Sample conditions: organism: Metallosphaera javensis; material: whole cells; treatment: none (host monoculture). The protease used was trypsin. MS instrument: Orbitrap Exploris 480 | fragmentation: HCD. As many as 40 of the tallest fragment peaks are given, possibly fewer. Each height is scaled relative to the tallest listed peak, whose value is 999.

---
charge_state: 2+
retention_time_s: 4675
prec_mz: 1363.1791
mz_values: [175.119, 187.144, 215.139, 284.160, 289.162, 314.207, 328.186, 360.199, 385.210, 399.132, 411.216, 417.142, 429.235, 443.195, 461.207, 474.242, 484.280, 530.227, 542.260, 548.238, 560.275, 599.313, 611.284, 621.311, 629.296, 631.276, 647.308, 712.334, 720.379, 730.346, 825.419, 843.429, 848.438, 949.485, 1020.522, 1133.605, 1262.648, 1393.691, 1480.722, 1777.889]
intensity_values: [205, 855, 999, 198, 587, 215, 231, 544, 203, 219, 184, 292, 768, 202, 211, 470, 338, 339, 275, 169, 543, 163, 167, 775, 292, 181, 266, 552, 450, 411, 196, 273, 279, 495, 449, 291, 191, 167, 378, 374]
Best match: unidentified
Measured neutral mass: 2724.344 Da